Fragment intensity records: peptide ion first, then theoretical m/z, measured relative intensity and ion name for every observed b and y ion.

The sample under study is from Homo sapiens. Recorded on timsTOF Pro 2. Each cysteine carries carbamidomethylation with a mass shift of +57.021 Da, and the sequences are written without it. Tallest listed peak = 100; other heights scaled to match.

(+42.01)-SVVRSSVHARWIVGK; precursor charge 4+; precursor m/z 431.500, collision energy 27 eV
204.1343, 83.7 (y2)
415.2558, 87.2 (y7(2+))
483.2618, 100.0 (b9(2+))
483.7852, 42.4 (y8(2+))
484.2878, 42.4 (b4)
533.3195, 52.9 (y9(2+))
561.3123, 67.4 (b10(2+))
576.8354, 5.8 (y10(2+))
602.3661, 67.4 (y5)
620.3515, 77.3 (y11(2+))
658.3519, 41.9 (b6)
757.4203, 40.7 (b7)
758.4672, 25.0 (y6)
829.5043, 32.6 (y7)
965.5163, 48.8 (b9)
966.5632, 5.8 (y8)

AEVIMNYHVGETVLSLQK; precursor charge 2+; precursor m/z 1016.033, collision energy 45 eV
275.1714, 64.2 (y2)
300.1554, 38.4 (b3)
388.2554, 50.5 (y3)
413.2395, 52.6 (b4)
475.2875, 25.8 (y4)
544.2800, 56.8 (b5)
588.3715, 24.2 (y5)
658.3229, 26.3 (b6)
687.4399, 38.9 (y6)
788.4876, 59.5 (y7)
821.3862, 43.7 (b7)
958.4451, 30.5 (b8)
974.5517, 100.0 (y9)
1057.5135, 27.9 (b9)
1073.6201, 13.7 (y10)
1210.6790, 6.3 (y11)
1243.5776, 21.6 (b11)
1443.6937, 31.1 (b13)
1487.7853, 34.7 (y13)
1618.8258, 32.1 (y14)

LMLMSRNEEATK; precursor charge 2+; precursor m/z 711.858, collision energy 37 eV
245.1318, 81.7 (b2)
248.1605, 46.6 (y2)
319.1976, 52.7 (y3)
358.2159, 100.0 (b3)
448.2402, 96.2 (y4)
732.3895, 58.8 (b6)
846.4324, 6.9 (b7)
934.4589, 52.7 (y8)
975.4750, 39.7 (b8)
1065.4994, 77.9 (y9)
1104.5176, 48.9 (b9)
1175.5547, 64.9 (b10)
1178.5834, 31.3 (y10)
1276.6024, 60.3 (b11)
1309.6239, 48.1 (y11)

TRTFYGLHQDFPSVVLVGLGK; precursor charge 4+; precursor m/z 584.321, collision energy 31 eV
359.2037, 74.6 (b3)
374.2398, 77.1 (y4)
473.3082, 61.7 (y5)
484.8106, 61.2 (y10(2+))
488.7536, 49.8 (b8(2+))
506.2722, 32.8 (b4)
552.7829, 59.2 (b9(2+))
586.3923, 89.6 (y6)
610.2964, 23.9 (b10(2+))
615.8583, 4.5 (y12(2+))
683.8306, 100.0 (b11(2+))
685.4607, 53.7 (y7)
732.3569, 46.3 (b12(2+))
748.4170, 49.8 (y14(2+))
775.8730, 50.7 (b13(2+))
784.5291, 44.8 (y8)
825.4072, 44.8 (b14(2+))
833.4698, 34.8 (y16(2+))
839.4410, 22.4 (b7)
871.5612, 30.8 (y9)
874.9414, 49.2 (b15(2+))
931.4834, 25.4 (b16(2+))
976.4999, 33.3 (b8)
1104.5585, 40.8 (b9)
1219.5854, 44.3 (b10)
1366.6538, 20.9 (b11)
1463.7067, 4.5 (b12)
1495.8268, 55.2 (y14)

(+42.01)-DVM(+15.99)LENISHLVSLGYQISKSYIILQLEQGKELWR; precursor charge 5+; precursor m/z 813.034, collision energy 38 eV
474.2823, 27.4 (y3)
517.2327, 10.7 (b4)
523.2749, 32.8 (y8(2+))
579.8170, 34.2 (y9(2+))
643.8462, 35.9 (y10(2+))
700.3882, 100.0 (y11(2+))
731.4199, 24.5 (y5)
756.9303, 31.5 (y12(2+))
813.4723, 24.8 (y13(2+))
865.4269, 22.3 (b15(2+))
1046.0835, 20.1 (y17(2+))
1158.6266, 16.7 (y9)
1166.6548, 15.1 (y19(2+))
1275.1515, 23.8 (b22(2+))
1286.6852, 6.3 (y10)
1331.6935, 19.7 (b23(2+))

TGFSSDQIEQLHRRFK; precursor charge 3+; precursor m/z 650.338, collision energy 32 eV
306.1448, 52.8 (b3)
393.1768, 34.3 (b4)
492.7961, 39.9 (y7(2+))
557.3174, 4.4 (y8(2+))
595.2358, 21.8 (b6)
613.8594, 57.3 (y9(2+))
677.8887, 36.7 (y10(2+))
735.4022, 25.0 (y11(2+))
750.3655, 29.8 (b13(2+))
778.9182, 100.0 (y12(2+))
822.4343, 38.3 (y13(2+))
895.9684, 62.9 (y14(2+))
924.4792, 50.4 (y15(2+))

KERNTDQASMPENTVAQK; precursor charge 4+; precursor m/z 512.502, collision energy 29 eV
275.1714, 31.5 (y2)
372.6854, 84.6 (b6(2+))
445.2769, 38.3 (y4)
472.2332, 86.6 (b8(2+))
515.7493, 82.6 (b9(2+))
546.3246, 79.2 (y5)
581.2695, 50.3 (b10(2+))
660.3675, 37.6 (y6)
694.3171, 100.0 (b12(2+))
744.3635, 65.8 (b6)
751.3386, 76.5 (b13(2+))
789.4101, 42.9 (y7)
872.4221, 51.0 (b7)
886.4629, 38.9 (y8)
1030.4912, 57.0 (b9)
1161.5317, 38.3 (b10)